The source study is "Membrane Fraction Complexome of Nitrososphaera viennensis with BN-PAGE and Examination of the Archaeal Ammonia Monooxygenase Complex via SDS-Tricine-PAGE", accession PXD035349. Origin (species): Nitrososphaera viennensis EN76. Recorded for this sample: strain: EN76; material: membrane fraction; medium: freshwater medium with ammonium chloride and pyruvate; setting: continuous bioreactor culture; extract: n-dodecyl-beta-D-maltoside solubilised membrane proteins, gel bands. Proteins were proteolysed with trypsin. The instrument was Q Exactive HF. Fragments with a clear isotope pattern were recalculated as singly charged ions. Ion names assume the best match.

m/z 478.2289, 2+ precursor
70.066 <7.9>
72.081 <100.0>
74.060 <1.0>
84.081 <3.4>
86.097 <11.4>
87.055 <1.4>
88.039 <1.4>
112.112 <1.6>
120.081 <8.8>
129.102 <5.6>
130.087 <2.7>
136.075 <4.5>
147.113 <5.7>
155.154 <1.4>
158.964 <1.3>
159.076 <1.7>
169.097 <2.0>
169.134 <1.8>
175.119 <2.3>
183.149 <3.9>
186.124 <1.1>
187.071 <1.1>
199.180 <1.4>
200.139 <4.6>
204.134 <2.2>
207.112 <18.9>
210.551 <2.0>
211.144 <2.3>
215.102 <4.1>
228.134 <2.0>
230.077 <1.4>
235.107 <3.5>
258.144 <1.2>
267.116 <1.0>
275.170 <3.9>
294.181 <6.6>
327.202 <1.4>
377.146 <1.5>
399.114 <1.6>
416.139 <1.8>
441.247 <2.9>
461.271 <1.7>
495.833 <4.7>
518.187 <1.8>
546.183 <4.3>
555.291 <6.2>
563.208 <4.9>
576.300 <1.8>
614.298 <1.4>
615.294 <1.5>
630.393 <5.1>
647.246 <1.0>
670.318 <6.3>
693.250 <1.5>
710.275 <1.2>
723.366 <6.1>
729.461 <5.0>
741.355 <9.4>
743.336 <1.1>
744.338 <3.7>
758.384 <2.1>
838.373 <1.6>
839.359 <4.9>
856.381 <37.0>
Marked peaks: y1 147.11 | y2 294.18 | y3 441.25 | y4 555.29 | y5 670.32 | y6 741.36 | y7 856.38 | b2 215.10 | y1-H2O 129.10 | y1-NH3 130.09 | y7-H2O 838.37 | y7-NH3 839.36 | a3 258.14 | internal N(deam)A-CO 159.08 | internal N(deam)A 187.07 | internal DN 230.08 | internal DNF 377.15 | internal N(deam)ADN 416.14 | immonium V 72.08 | immonium K-NH3 84.08 | immonium N 87.06 | immonium D 88.04 | immonium F 120.08
Sequence: VN(deam)ADNFFK, probability 99%
PTMs: deamidation on N2 | Molecular formula: C44H62N10O14 | Backbone bonds with an ion: 7 of 7 | From protein: PKD domain-containing protein (NVIE_000510, A0A060HBT0) | Protein positions: 84-91 | Taxon: Nitrososphaera viennensis | Precursor neutral mass: 954.443 Da